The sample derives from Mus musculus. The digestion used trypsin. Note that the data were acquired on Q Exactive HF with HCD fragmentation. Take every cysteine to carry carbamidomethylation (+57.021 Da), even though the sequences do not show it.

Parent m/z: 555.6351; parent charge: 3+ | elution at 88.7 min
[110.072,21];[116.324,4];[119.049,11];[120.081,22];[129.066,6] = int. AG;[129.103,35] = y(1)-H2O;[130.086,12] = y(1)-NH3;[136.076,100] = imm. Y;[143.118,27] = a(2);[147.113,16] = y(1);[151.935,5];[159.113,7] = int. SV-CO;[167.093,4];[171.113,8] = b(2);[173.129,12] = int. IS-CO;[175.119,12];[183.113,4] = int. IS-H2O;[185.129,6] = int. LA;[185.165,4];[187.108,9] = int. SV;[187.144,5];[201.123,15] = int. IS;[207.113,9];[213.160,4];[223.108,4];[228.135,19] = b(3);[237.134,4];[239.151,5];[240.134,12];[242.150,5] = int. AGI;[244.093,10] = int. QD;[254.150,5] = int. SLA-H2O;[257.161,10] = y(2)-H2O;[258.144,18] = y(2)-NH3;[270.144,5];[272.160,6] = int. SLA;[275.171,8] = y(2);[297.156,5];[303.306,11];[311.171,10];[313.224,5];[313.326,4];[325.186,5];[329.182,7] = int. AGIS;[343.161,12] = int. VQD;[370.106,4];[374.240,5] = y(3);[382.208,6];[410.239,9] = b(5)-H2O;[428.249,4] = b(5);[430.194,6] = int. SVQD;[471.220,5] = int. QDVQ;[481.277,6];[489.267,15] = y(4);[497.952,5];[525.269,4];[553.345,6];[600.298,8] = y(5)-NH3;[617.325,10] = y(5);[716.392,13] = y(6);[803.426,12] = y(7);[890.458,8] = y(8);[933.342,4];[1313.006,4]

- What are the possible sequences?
  - VAGISLAYSSVQDVQK [0.99]

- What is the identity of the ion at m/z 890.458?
  mz=890.458; ion=y(8); description=the last 8 residues (SSVQDVQK), charge 1+

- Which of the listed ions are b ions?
  b2, b3 and b5.